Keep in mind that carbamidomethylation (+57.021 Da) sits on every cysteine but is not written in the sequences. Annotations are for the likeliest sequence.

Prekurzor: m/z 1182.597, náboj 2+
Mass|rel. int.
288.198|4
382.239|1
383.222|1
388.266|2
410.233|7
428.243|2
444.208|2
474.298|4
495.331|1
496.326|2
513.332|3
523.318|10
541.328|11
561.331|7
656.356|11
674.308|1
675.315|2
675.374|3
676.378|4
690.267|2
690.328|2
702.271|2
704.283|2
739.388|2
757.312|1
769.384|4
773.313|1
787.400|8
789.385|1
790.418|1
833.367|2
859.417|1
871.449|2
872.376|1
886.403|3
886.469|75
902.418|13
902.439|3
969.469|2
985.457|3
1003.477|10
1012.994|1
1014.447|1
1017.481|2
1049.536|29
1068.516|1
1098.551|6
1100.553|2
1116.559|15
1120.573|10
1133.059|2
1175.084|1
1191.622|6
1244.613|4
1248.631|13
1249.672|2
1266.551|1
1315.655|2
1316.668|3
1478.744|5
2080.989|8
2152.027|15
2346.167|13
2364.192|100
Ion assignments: 288.198 = y2 +IR, 474.298 = y4 +SV, 561.331 = y5 +S, 675.374 = y6 +N, 886.469 = y8 +PN, 1049.536 = y9 +Y, 1120.573 = y10 +A, 1191.622 = y11 +A, 1248.631 = y12 +G, 789.385 = y15(2+) +DTI, 2080.989 = y20, 2152.027 = y21 +A, 1133.059 = y22(2+) +I, 428.243 = b5, 541.328 = b6 +I, 656.356 = b7 +D, 787.400 = b8 +M, 902.439 = b9 +D, 1003.477 = b10 +T, 1116.559 = b11 +I, 1244.613 = b13 +GA, 1315.655 = b14 +A, 1478.744 = b15 +Y, 410.233 = b5-H2O, 523.318 = b6-H2O, 769.384 = b8-H2O, 985.457 = b10-H2O, 1098.551 = b11-H2O, 2364.192 = prec, 1316.668 = b14+i
Peptide call: VIAGSIDMDTIGAAYPNNSSVIR, 99%
Mods: none
Monoisotopic mass: 2363.1791 Da
Explained intensity: 82%
Backbone bonds with an ion: 18 of 22
Observed mass: 2363.179 Da
Residues the ladder does not order: G4-S5, P16-N17, S20-V21, I22-R23

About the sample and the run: Protease: trypsin.